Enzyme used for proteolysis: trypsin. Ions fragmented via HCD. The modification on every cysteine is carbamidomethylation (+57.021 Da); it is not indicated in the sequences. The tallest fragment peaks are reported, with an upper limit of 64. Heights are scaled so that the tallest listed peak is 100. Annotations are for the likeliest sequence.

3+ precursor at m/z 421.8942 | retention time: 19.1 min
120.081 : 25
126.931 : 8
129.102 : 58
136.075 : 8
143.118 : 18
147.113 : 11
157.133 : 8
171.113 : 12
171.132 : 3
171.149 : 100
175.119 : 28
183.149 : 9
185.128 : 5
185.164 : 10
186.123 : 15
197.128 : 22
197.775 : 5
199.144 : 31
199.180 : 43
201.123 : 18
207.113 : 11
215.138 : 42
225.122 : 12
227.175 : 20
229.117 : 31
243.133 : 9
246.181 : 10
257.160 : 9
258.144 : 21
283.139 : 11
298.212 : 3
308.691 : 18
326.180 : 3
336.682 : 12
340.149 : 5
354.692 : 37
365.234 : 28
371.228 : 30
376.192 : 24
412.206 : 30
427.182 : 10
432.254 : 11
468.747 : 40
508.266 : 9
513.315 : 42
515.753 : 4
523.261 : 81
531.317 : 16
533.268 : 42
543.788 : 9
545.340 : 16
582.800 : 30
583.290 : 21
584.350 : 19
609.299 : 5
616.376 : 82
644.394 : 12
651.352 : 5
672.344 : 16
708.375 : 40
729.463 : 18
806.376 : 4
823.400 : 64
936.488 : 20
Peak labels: 120.08 is imm F; 171.15 is a2; 175.12 is y1; 186.12 is internal GK; 199.14 is b2; 201.12 is internal VE-CO; 215.14 is internal EL-CO; 225.12 is internal EL-H2O; 229.12 is internal VE; 243.13 is internal EL; 326.18 is y5++; 354.69 is y6++; 376.19 is y3; 412.21 is y7++; 468.75 is y8++; 523.26 is y4; 533.27 is y9++; 582.80 is y10++; 651.35 is y5; 708.38 is y6; 806.38 is y7-NH3; 823.40 is y7; 936.49 is y8
Candidate sequences:
1) VVELDGKFSNR (confidence 99%)
Mods: none
Chemical formula: C55H90N16O18
Monoisotopic mass: 1262.6619 Da
Error: -0.9 ppm
Share of listed intensity explained: 52%
Bonds covered: 9 of 10
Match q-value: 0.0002
Order not shown by the fragments: S9-N10